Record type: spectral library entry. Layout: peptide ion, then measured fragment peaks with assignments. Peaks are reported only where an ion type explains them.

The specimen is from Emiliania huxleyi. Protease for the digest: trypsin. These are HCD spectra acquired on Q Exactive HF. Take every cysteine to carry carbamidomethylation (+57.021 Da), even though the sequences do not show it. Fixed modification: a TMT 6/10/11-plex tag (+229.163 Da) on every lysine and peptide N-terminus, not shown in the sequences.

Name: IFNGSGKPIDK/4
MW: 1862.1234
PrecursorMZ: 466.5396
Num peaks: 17
120.081 18 immonium F
230.170 100 tag ion
315.260 9 a1
343.255 23 b1
351.224 3 y4^2
376.276 33 y1
462.328 2 a2
490.323 10 b2
491.303 15 y2
558.365 2 y6^2
559.343 3 internal-GSGK
572.848 2 b7-H2O^2
581.853 3 b7^2
604.362 2 b3
604.389 5 y3
661.387 2 b4
701.440 4 y4
Confidence in the match: near certain

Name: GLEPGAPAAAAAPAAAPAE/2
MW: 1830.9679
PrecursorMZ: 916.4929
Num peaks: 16
148.061 14 y1
219.098 45 y2
230.171 55 tag ion
287.192 8 b1
298.140 6 y3-H2O
316.151 100 y3
372.281 6 a2
387.188 10 y4
400.276 9 b2
501.323 6 a3
529.319 30 b3
683.393 10 b5
726.435 10 a6
736.420 11 b6-H2O
754.430 46 b6
922.518 4 b8
Confidence in the match: near certain